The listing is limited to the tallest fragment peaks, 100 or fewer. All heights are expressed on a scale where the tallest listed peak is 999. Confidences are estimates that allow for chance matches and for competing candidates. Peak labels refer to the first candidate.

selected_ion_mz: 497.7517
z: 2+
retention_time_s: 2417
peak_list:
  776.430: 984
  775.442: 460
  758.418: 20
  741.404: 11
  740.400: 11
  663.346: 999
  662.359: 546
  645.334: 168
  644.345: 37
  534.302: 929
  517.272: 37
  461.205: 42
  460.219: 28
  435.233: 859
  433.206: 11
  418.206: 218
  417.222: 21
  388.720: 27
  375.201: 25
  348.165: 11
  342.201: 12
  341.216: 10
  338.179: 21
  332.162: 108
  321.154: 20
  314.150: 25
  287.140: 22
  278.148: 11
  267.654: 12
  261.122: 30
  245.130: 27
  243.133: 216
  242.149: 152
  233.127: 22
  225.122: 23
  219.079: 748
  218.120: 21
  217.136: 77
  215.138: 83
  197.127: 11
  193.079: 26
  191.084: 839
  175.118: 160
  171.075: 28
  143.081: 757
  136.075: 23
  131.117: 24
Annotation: [(175.12, "y1"), (338.18, "y2"), (435.23, "y3"), (534.30, "y4"), (267.65, "y4^2"), (663.35, "y5"), (776.43, "y6"), (388.72, "y6^2"), (219.08, "b2"), (332.16, "b3"), (461.21, "b4"), (321.15, "y2-17"), (417.22, "y3-18"), (418.21, "y3-17"), (517.27, "y4-17"), (314.15, "b3-18"), (191.08, "a2"), (197.13, "internal-VP"), (215.14, "internal-IQ[Deamidated]-28"), (217.14, "internal-MI-28"), (233.13, "internal-PY-28"), (243.13, "internal-IQ[Deamidated]"), (245.13, "internal-MI"), (261.12, "internal-PY"), (342.20, "internal-IQ[Deamidated]V"), (136.08, "immonium Y")]
Rank 1: SMIQ[Deamidated]VPYR
How sure: highly likely, 95%
Molecular formula: C44H71N11O13S | Monoisotopic mass: 993.4954 Da | Backbone bonds with an ion: 6 of 7 | Taxon: Homo sapiens | Stretches of unproven order: S1-M2

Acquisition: Sample origin: Homo sapiens. The digest was prepared with trypsin. The experiment used HCD for fragmentation.